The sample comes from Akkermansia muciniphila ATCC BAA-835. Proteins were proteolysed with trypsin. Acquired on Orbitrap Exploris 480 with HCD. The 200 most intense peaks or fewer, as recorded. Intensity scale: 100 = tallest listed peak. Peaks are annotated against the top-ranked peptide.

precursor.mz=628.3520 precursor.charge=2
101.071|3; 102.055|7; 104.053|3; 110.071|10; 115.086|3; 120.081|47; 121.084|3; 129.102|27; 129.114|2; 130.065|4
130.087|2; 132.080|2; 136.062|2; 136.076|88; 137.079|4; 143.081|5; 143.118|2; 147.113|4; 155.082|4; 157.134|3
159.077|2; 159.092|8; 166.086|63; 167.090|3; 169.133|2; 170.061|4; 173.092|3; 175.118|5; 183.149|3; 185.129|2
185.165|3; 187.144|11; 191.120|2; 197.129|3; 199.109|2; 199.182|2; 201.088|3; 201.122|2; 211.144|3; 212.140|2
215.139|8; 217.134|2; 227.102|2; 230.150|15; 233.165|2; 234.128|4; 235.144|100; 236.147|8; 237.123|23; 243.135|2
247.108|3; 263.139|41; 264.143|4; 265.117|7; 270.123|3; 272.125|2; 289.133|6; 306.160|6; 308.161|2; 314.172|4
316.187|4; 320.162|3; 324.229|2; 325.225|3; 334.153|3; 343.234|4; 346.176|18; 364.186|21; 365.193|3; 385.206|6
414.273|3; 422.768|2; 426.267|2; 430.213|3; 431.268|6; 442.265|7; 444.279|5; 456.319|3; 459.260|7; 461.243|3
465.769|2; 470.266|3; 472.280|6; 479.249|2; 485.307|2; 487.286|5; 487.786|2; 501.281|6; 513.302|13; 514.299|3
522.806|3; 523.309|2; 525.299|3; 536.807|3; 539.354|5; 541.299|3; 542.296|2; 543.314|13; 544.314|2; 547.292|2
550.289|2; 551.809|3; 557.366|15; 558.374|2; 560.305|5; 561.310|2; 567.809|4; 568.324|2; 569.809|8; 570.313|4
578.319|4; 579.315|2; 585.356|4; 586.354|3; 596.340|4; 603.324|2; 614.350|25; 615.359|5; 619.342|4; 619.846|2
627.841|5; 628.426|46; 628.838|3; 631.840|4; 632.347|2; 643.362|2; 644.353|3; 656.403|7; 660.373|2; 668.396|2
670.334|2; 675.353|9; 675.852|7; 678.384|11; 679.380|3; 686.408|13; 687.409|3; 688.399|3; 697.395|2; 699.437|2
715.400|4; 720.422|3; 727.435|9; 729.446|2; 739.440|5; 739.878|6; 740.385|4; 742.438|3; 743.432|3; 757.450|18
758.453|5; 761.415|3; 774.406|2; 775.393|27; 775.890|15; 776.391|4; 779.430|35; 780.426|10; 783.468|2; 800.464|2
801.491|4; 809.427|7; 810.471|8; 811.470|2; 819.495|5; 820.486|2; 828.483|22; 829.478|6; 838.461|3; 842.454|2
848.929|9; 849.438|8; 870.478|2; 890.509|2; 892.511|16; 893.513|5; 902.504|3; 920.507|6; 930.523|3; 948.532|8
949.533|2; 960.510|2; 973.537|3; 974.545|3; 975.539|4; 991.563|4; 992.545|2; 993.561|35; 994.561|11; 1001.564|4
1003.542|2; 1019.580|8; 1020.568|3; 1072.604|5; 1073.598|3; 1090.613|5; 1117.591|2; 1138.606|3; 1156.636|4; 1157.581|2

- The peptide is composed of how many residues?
  Its length is 11 residues.

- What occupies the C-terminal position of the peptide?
  Phenylalanine (F)

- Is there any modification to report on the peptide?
  No reportable modification.

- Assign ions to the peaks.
  166.086 (y1), 237.123 (y2), 308.161 (y3), 550.289 (y5), 678.384 (y6), 779.430 (y7), 892.511 (y8), 993.561 (y9), 1156.636 (y10), 263.139 (b2), 364.186 (b3), 578.319 (b5), 819.495 (b7), 948.532 (b8), 1019.580 (b9), 1090.613 (b10), 660.373 (y6-H2O), 761.415 (y7-H2O), 975.539 (y9-H2O), 1138.606 (y10-H2O), 569.809 (y10-H2O++), 346.176 (b3-H2O), 459.260 (b4-H2O), 560.305 (b5-H2O), 688.399 (b6-H2O), 801.491 (b7-H2O), 930.523 (b8-H2O), 465.769 (b8-H2O++), 1001.564 (b9-H2O), 501.281 (b9-H2O++), 1072.604 (b10-H2O), 536.807 (b10-H2O++), 235.144 (a2), 619.342 (prec-H2O++), 115.086 (AA-CO internal), 143.081 (AA internal), 173.092 (EA-CO internal), 187.144 (TI-CO internal), 197.129 (TI-H2O internal), 201.088 (EA internal), 212.140 (TK-H2O internal), 215.139 (TI internal), 230.150 (TK internal), 243.135 (IE internal), 247.108 (YT-H2O internal), 265.117 (YT internal), 272.125 (EAA internal), 314.172 (IEA internal), 316.187 (TIT internal), 325.225 (ITK-H2O internal), 343.234 (ITK internal), 385.206 (IEAA internal), 442.265 (KIEA internal), 444.279 (TITK internal), 456.319 (ITKI internal), 472.280 (TKIE internal), 479.249 (YTIT internal), 102.055 (E immonium), 120.081 (F immonium), 136.076 (Y immonium), 121.084 (F immonium 13C), 137.079 (Y immonium 13C), 167.090 (y1 13C), 236.147 (a2 13C), 264.143 (b2 13C), 365.193 (b3 13C), 561.310 (b5-H2O 13C), 570.313 (y10-H2O++ 13C), 619.846 (prec-H2O++ 13C), 893.513 (y8 13C), 949.533 (b8 13C), 994.561 (y9 13C), 1073.598 (b10-H2O 13C)

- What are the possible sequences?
  VYTITKIEAAF (high)